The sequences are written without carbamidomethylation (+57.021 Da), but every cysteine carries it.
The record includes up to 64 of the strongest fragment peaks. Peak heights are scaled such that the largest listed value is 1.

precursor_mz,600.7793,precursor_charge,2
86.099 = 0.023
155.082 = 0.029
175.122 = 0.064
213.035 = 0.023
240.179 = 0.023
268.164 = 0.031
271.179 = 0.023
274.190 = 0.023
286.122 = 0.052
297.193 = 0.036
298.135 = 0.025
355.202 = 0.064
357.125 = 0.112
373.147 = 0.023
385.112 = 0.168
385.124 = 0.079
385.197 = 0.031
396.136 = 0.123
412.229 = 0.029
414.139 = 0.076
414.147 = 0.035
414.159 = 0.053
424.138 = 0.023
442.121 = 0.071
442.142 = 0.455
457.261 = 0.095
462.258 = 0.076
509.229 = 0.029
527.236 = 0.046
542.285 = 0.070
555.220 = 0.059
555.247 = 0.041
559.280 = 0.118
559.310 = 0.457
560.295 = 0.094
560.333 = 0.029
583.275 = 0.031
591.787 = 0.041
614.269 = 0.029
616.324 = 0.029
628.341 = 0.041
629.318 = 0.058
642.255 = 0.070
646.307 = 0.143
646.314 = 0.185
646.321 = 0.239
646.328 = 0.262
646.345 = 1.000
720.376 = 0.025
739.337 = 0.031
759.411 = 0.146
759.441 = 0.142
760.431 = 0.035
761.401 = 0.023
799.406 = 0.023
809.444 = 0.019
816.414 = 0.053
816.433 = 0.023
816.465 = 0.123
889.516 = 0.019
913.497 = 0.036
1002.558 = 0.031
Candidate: SCHGNLVEER
Reliability: 45%
Competing matches: SCHGLNVEER (15%)
Two adjacent residues could be the other way round.
Observed mass: 1199.544 Da
Matched peaks, assuming the first:
86.099 = 0.023 imm L/I
155.082 = 0.029 unassigned
175.122 = 0.064 y1
213.035 = 0.023 unassigned
240.179 = 0.023 unassigned
268.164 = 0.031 unassigned
271.179 = 0.023 unassigned
274.190 = 0.023 unassigned
286.122 = 0.052 unassigned
297.193 = 0.036 unassigned
298.135 = 0.025 unassigned
355.202 = 0.064 unassigned
357.125 = 0.112 a3
373.147 = 0.023 unassigned
385.112 = 0.168 unassigned
385.124 = 0.079 b3
385.197 = 0.031 unassigned
396.136 = 0.123 unassigned
412.229 = 0.029 unassigned
414.139 = 0.076 unassigned
414.147 = 0.035 unassigned
414.159 = 0.053 unassigned
424.138 = 0.023 b4-H2O
442.121 = 0.071 unassigned
442.142 = 0.455 b4
457.261 = 0.095 unassigned
462.258 = 0.076 unassigned
509.229 = 0.029 unassigned
527.236 = 0.046 unassigned
542.285 = 0.070 unassigned
555.220 = 0.059 unassigned
555.247 = 0.041 unassigned
559.280 = 0.118 unassigned
559.310 = 0.457 unassigned
560.295 = 0.094 unassigned
560.333 = 0.029 unassigned
583.275 = 0.031 unassigned
591.787 = 0.041 unassigned
614.269 = 0.029 unassigned
616.324 = 0.029 unassigned
628.341 = 0.041 y5-NH3
629.318 = 0.058 unassigned
642.255 = 0.070 unassigned
646.307 = 0.143 unassigned
646.314 = 0.185 unassigned
646.321 = 0.239 unassigned
646.328 = 0.262 unassigned
646.345 = 1.000 unassigned
720.376 = 0.025 unassigned
739.337 = 0.031 unassigned
759.411 = 0.146 y6
759.441 = 0.142 unassigned
760.431 = 0.035 unassigned
761.401 = 0.023 unassigned
799.406 = 0.023 y7-NH3
809.444 = 0.019 unassigned
816.414 = 0.053 y7
816.433 = 0.023 unassigned
816.465 = 0.123 unassigned
889.516 = 0.019 unassigned
913.497 = 0.036 unassigned
1002.558 = 0.031 unassigned

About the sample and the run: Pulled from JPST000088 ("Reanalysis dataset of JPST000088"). Derived from Homo sapiens. The digest was prepared with trypsin. Note that the instrument was TripleTOF 5600.